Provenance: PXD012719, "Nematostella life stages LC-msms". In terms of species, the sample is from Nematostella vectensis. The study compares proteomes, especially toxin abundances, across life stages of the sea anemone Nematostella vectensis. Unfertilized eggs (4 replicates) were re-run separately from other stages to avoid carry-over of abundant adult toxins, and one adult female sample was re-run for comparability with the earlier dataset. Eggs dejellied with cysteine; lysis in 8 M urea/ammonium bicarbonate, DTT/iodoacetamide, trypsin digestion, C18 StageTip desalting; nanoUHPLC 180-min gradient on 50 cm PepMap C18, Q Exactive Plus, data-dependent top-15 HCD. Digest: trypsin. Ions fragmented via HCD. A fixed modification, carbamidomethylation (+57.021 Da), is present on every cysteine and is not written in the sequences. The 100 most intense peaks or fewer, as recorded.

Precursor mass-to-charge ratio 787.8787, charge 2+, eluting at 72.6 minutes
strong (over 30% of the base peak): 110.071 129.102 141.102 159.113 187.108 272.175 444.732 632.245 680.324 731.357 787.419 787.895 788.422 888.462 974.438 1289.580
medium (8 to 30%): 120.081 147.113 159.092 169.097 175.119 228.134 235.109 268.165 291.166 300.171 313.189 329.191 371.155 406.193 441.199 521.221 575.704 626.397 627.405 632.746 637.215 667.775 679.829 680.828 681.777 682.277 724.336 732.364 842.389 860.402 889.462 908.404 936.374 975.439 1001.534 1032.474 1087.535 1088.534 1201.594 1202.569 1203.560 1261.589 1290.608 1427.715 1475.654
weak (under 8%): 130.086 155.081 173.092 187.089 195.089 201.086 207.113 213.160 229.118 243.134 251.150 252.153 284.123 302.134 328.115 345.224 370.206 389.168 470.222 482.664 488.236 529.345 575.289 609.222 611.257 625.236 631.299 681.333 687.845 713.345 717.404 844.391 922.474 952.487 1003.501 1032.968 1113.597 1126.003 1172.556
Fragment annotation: 147.113 y1 +K | 291.166 y3 +GS | 406.193 y4 +D | 521.221 y5 +D | 731.357 y7 +PI | 860.402 y8 +E | 974.438 y9 +N | 1087.535 y10 +L | 1202.569 y11 +D | 1289.580 y12 +S | 187.108 b2 +VS | 488.236 b5 +VSD | 844.391 b8 +LNE | 129.102 y1-H2O | 130.086 y1-NH3 | 389.168 y4-NH3 | 713.345 y7-H2O | 842.389 y8-H2O | 169.097 b2-H2O | 268.165 b3-H2O | 470.222 b5-H2O | 159.113 a2 | 284.123 int VSD-H2O | 302.134 int VSD | 441.199 int PIDD | 732.364 y7 iso1 | 975.439 y9 iso1 | 1088.534 y10 iso1
Possible identities:
1. VSVSDLNEPIDDGSK: 99%
PTMs: none; Formula: C65H107N17O28; Explained intensity: 35%; Cleavages seen: 11 of 14; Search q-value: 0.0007; Protein's organism: Nematostella vectensis